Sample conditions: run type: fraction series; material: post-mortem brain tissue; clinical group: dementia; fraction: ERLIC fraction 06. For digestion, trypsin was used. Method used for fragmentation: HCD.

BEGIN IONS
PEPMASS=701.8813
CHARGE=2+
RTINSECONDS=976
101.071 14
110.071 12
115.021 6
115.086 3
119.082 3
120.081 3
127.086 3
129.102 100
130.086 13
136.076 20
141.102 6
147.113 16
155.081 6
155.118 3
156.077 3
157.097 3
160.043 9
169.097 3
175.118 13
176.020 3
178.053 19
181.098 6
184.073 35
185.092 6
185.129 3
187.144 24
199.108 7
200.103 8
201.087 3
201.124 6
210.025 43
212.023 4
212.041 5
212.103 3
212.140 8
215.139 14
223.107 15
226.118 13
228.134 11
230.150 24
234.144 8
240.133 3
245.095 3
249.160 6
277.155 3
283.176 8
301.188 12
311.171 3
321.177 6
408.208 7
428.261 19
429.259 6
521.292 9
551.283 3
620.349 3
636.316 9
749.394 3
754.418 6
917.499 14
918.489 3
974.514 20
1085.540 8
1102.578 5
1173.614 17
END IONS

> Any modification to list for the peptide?
None to report.

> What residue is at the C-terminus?
Lysine, i.e. K.

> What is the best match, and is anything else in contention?
- TKAQGPAIDLSSSK - confident, 99%

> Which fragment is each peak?
101.07,immonium Q
129.10,y1-H2O
130.09,y1-NH3
147.11,y1
212.14,b2-H2O
226.12,internal GPA
230.15,b2
234.14,y2
283.18,b3-H2O
301.19,b3
321.18,y3
408.21,y4
521.29,y5
636.32,y6
749.39,y7
917.50,y9
974.51,y10
1085.54,y11-NH3
1102.58,y11
1173.61,y12

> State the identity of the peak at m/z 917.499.
That peak, m/z 917.499, is y9: the last 9 residues (PAIDLSSSK), charge 1+.

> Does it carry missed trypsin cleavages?
Cleavage did not occur after K2; the total is 1.